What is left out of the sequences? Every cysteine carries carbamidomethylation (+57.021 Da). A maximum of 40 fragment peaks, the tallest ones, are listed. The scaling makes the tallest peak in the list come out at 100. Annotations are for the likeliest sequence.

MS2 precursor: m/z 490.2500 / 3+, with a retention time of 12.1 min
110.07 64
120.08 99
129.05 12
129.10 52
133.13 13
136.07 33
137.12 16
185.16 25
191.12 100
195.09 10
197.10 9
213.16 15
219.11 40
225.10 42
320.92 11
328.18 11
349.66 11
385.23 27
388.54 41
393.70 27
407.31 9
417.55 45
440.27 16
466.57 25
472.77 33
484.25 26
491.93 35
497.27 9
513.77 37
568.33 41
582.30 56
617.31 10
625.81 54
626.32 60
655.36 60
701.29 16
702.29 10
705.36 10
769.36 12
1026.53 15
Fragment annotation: 440.27 (y3), 568.33 (y4), 655.36 (y5), 328.18 (y5++), 1026.53 (y9), 513.77 (y9++), 582.30 (y10++), 388.54 (y10+++), 625.81 (y11++), 417.55 (y11+++), 466.57 (y12+++), 219.11 (b2), 701.29 (b7), 129.10 (y1-H2O), 617.31 (y11-NH3++), 191.12 (a2), 484.25 (parent-H2O+++), 195.09 (internal HG), 197.10 (internal SH-CO), 225.10 (internal SH), 110.07 (imm. H), 120.08 (imm. F), 626.32 (y11++ isotope)
Top hit: AFSHGSNLSQHRK (0.99)
Mods: none; Explained intensity: 75%; Observed mass: 1467.728 Da; Order not fixed by the main ion series: G5-N7, H11-K13

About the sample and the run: Sample species: Homo sapiens. Experimental condition: extract: whole proteome; method: triplex SILAC (light/medium/heavy), basic reversed-phase fractionation, Q Exactive; silac mix: light lenalidomide 1 uM, medium lenalidomide 10 uM, heavy DMSO; fraction: 23. The proteins had been digested by trypsin. Fragmentation = HCD.